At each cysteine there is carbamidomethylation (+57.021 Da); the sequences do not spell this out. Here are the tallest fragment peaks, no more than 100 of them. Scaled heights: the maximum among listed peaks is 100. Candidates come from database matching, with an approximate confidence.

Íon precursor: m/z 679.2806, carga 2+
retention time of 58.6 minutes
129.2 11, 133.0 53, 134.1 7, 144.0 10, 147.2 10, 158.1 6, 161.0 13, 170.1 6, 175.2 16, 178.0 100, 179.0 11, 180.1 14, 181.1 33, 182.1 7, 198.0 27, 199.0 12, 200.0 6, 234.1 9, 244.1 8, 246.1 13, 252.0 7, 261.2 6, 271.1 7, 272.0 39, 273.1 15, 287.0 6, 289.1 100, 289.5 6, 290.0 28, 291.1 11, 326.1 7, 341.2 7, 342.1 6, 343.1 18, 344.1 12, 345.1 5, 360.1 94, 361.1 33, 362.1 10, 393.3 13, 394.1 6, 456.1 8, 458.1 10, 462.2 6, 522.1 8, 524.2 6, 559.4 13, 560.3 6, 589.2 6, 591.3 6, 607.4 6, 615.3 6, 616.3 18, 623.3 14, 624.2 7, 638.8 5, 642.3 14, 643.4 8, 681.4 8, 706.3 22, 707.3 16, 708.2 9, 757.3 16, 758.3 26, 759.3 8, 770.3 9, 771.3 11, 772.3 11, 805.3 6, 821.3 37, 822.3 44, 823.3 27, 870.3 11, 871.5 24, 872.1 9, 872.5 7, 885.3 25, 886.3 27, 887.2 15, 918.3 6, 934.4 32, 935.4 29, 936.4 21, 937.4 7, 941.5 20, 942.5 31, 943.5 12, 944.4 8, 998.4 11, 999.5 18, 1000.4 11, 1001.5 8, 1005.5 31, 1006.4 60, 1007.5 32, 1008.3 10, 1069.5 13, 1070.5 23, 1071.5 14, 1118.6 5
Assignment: CQALDM(ox)TEM(ox)AR 0.99
Mods: oxidation on M6 and oxidation on M9 | Molecular formula: C51H88N16O21S3 | Monoisotopic mass: 1356.5472 Da | Matched intensity: 29% | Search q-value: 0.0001 | Taxon: Mus musculus | Residues the ladder does not order: C1-Q2
Peak identities:
a1 133.0
y1-NH3 158.1
y1 175.2
y2 246.1
a2 261.2
b2-H2O 271.1
b2-NH3 272.0
b2 289.1
b3-NH3 343.1
b3 360.1
b3 M+1 361.1
y3 393.3
b4-NH3 456.1
y4 522.1
y5 623.3
y5 M+1 624.2
y6 770.3
y7 885.3
y8 998.4
y9 1069.5

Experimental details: The biological material was derived from Mus musculus. Protease: trypsin. The fragment scans are low resolution (about ±0.5 m/z).